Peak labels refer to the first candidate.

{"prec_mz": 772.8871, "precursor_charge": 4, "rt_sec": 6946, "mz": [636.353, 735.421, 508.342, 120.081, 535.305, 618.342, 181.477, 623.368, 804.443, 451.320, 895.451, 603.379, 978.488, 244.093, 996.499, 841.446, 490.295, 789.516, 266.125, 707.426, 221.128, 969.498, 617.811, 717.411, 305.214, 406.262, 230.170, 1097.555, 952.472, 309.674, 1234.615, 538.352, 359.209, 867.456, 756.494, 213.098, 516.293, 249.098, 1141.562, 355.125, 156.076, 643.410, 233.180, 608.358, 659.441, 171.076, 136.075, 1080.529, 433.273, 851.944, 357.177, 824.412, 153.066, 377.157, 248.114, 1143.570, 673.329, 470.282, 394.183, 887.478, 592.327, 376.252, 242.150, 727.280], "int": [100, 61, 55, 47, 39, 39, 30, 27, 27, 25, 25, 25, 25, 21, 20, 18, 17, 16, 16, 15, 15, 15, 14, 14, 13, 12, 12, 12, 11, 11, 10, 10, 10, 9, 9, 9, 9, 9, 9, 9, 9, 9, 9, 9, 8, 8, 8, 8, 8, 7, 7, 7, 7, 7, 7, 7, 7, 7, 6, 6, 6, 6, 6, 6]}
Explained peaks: {"120.08": "immonium F", "242.15": "int GAL", "244.09": "int QD", "266.13": "int QH", "305.21": "cleaved tag", "357.18": "int DGAL", "394.18": "int QHQ", "406.26": "b1", "451.32": "y1", "508.34": "y2", "535.31": "b2", "608.36": "a3", "617.81": "y7^2", "618.34": "b3-H2O", "623.37": "y3", "636.35": "b3", "673.33": "y8-NH3^2", "707.43": "a4", "717.41": "b4-H2O", "735.42": "b4", "824.41": "y4-NH3", "841.45": "y4", "851.94": "y12^2", "867.46": "a5", "895.45": "b5", "952.47": "y5-NH3", "969.50": "y5", "978.49": "b6-H2O", "996.50": "b6", "1080.53": "y6-NH3", "1097.56": "y6", "1143.57": "b7", "1234.62": "y7"}
Call: [+304.2071]-TETVC[+57.0215]TFQDGALVQHQQW[+31.9898]DGK[+304.2071]
Assignment confidence: 0.90
Theoretical neutral mass: 3087.5217 Da; Mass error: -0.8 ppm; Share of listed intensity explained: 68%; Protein: Fatty acid-binding protein 5 (Fabp5, Q05816); Protein's organism: Mus musculus; Precursor neutral mass: 3087.519 Da; Residues whose order the peaks leave open: Q8-D9, G10-Q14

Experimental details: Species listed for the study: Homo sapiens and Mus musculus. Recorded for this sample: run type: fraction series; material: hippocampus; tmt channels: wild type and Crbn knockout mice (4 each); fraction: 4. Proteolysis was carried out with trypsin. Fragmentation was carried out by HCD, with Orbitrap Eclipse as the instrument.